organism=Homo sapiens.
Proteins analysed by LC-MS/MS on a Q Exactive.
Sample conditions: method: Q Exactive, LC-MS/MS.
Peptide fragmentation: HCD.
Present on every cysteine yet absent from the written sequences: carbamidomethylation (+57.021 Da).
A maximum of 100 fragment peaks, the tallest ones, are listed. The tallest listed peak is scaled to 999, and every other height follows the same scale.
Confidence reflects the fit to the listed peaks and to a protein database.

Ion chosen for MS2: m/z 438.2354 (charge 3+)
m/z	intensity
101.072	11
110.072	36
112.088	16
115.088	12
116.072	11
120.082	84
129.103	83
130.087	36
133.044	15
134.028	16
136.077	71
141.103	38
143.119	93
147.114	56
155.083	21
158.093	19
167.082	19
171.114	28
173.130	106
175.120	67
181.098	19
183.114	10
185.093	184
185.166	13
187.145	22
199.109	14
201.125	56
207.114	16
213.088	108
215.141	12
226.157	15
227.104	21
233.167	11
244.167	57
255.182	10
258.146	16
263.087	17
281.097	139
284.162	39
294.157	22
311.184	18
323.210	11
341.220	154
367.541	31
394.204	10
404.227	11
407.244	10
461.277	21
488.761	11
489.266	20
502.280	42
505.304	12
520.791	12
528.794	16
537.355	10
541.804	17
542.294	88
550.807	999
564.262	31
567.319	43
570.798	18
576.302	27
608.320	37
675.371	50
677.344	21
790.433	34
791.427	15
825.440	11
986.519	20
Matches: {"PDPGRLLCQTR": "secure"}
Modified residues: only the fixed ones | Monoisotopic mass: 1311.6718 Da | Mass error: +9.6 ppm | Intensity explained: 52% | Protein match: Acyl-coenzyme A thioesterase 2, mitochondrial (ACOT2, P49753) | Organism: Homo sapiens | Observed mass: 1311.684 Da | Order taken from the database: G4-R5, Q9-T10
Peaks accounted for:
- y1, 175.120
- y3, 404.227
- y4, 564.262
- y5, 677.344
- y6, 790.433
- y8 2+, 502.280
- y9 2+, 550.807
- y9 3+, 367.541
- y10 2+, 608.320
- b2, 213.088
- y1-NH3, 158.093
- y8-NH3, 986.519
- y9-H2O 2+, 541.804
- y9-NH3 2+, 542.294
- a2, 185.093
- int. PG, 155.083
- int. PGR, 311.184
- int. PGRLL, 537.355
- imm. Q, 101.072
- imm. R-NH3, 112.088
- imm. C(cam), 133.044